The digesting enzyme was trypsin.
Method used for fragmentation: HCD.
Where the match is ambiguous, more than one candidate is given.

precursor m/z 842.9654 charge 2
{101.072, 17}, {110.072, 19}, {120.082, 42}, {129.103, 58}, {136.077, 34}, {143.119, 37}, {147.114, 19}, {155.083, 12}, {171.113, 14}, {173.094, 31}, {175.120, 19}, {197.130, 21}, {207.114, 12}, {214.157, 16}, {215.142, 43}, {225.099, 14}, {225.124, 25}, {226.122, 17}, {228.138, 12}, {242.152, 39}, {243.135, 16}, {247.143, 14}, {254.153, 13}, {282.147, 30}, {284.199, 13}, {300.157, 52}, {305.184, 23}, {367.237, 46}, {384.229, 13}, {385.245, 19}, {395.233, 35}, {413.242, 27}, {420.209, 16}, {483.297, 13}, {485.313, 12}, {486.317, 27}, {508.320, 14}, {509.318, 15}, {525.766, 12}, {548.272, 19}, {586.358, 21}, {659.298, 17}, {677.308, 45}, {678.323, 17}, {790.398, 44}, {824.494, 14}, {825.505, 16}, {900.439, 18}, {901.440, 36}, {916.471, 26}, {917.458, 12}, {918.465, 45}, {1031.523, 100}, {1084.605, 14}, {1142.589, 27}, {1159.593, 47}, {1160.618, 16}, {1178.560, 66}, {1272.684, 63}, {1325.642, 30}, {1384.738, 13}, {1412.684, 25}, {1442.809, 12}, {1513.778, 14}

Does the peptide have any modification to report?
None to report.

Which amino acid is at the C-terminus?
K, that is, lysine.

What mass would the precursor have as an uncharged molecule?
Multiplying (m/z − 1.00728) by 2 gives a neutral mass of 1683.916 Da.

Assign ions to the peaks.
147.114 is y1; 305.184 is y3; 420.209 is y4; 548.272 is y5; 677.308 is y6; 790.398 is y7; 918.465 is y8; 1031.523 is y9; 1159.593 is y10; 1272.684 is y11; 1442.809 is y13; 243.135 is b2; 300.157 is b3; 413.242 is b4; 129.103 is y1-H2O; 659.298 is y6-H2O; 900.439 is y8-H2O; 901.440 is y8-NH3; 1142.589 is y10-NH3; 225.124 is b2-H2O; 282.147 is b3-H2O; 395.233 is b4-H2O; 508.320 is b5-H2O; 215.142 is a2; 385.245 is a4; 143.119 is int. IG-CO; 171.113 is int. IG; 214.157 is int. LQ-CO; 242.152 is int. LQ; 284.199 is int. IGI; 483.297 is int. LQLQ; 101.072 is Imm-Q

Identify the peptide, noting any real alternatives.
EIGILQLQIEQDTGK
ID confidence: 99%
Also possible: none in contention

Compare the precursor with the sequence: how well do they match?
Calculation gives m/z 842.9594, hence an error of +7.1 ppm.

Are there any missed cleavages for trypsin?
Zero missed sites.